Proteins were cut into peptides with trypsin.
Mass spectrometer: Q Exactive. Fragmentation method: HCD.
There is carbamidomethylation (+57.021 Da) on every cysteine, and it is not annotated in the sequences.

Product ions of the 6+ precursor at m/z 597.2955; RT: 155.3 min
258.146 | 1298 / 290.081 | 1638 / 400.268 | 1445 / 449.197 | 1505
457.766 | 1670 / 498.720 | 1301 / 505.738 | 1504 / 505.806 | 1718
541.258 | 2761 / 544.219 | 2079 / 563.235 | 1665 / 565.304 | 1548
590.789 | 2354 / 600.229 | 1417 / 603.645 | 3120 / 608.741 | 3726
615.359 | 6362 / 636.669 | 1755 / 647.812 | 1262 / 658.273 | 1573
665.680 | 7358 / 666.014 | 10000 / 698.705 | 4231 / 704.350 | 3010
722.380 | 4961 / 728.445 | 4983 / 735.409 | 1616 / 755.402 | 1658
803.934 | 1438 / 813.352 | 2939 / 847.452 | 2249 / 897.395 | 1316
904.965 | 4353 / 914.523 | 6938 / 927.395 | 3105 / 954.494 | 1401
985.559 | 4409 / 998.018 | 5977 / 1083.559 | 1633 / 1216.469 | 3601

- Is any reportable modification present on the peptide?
  The answer is no.

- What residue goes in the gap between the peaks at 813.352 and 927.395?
  The gap amounts to 114.043; the matching residue is asparagine (N) at residue mass 114.043.

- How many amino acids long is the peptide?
  Residue count: 31.

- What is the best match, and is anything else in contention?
  #1 ANEFHDVNCEVVAVSVDSHFSHLAWINTPRK | 99%

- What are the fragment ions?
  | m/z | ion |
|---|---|
| 400.268 | y3 |
| 615.359 | y5 |
| 728.445 | y6 |
| 914.523 | y7 |
| 457.766 | y7 2+ |
| 985.559 | y8 |
| 735.409 | y12 2+ |
| 803.934 | y13 2+ |
| 847.452 | y14 2+ |
| 565.304 | y14 3+ |
| 904.965 | y15 2+ |
| 603.645 | y15 3+ |
| 954.494 | y16 2+ |
| 636.669 | y16 3+ |
| 998.018 | y17 2+ |
| 665.680 | y17 3+ |
| 698.705 | y18 3+ |
| 722.380 | y19 3+ |
| 755.402 | y20 3+ |
| 813.352 | b7 |
| 927.395 | b8 |
| 544.219 | b9 2+ |
| 1216.469 | b10 |
| 608.741 | b10 2+ |
| 658.273 | b11 2+ |
| 600.229 | b10-NH3 2+ |
| 258.146 | internal AVS |
| 290.081 | internal CE |
| 666.014 | y17 3+ 13C |

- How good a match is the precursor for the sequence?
  The m/z calculates to 597.2933, so the error is +3.7 ppm.

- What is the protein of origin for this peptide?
  Thioredoxin-dependent peroxide reductase, mitochondrial (Prdx3, P20108), residues 120 to 150.

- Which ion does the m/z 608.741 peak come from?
  At m/z 608.741 the ion is b10 2+, which denotes the first 10 residues (ANEFHDVNCE), charge 2+.